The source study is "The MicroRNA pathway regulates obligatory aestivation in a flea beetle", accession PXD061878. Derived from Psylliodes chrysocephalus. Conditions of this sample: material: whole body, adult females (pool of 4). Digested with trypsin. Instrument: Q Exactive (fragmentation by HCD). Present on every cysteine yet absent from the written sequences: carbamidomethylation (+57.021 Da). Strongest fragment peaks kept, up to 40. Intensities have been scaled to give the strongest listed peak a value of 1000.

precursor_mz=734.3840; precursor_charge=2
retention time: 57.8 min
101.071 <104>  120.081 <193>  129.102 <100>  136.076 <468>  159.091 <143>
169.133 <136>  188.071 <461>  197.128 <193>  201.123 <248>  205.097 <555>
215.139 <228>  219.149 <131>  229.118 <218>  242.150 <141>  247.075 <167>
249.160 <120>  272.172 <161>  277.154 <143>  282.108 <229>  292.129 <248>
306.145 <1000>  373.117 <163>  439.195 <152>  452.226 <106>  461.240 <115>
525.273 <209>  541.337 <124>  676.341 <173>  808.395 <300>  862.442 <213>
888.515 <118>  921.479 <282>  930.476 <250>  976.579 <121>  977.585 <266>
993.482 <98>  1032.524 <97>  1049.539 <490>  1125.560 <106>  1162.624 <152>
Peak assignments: y1 +W = 205.097; y2 +T = 306.145; b4 = 452.226; b7 +LNE = 808.395; b8 +L = 921.479; b8++ = 461.240; b9 +Q = 1049.539; b9++ = 525.273; b10 +I = 1162.624; immonium Q = 101.071; immonium W = 159.091
Best candidate: LNHSLNELQITW (99%)
Mods: none; Elemental formula: C66H102N18O20; Calculated mass: 1466.7518 Da; Mass error: +1.1 ppm; Bond coverage: 6 of 11; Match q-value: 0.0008; From protein: Aconitate hydratase, mitochondrial (PSYICH_LOCUS15597, A0A9P0GMS2); Protein's organism: Psylliodes chrysocephalus; Specificity: one end was not made by the enzyme; Residues the ladder does not order: L1-S4, L5-E7